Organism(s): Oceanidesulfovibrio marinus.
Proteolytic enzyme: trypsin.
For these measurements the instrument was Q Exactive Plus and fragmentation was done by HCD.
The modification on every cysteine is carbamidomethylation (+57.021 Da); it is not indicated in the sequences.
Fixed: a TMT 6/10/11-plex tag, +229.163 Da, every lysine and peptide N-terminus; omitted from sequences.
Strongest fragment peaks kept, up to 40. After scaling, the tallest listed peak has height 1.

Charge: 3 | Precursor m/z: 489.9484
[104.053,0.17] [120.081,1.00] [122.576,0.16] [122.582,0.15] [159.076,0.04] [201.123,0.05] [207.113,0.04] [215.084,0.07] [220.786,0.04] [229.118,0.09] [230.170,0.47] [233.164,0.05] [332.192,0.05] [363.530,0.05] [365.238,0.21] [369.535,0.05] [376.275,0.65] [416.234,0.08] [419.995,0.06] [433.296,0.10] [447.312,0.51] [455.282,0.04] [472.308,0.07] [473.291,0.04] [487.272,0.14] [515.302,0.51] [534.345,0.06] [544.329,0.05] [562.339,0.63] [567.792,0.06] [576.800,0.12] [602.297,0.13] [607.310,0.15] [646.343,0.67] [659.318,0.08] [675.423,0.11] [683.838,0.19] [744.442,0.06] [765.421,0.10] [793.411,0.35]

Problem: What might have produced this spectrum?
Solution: AVDMFLDAK
ID confidence: high

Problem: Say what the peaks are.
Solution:
immonium M: 104.053
immonium F: 120.081
int. LD-CO: 201.123
int. LD: 229.118
cleaved tag: 230.170
y1: 376.275
y2: 447.312
b3: 515.302
y3-H2O: 544.329
y3: 562.339
b4: 646.343
y4: 675.423
a5: 765.421
b5: 793.411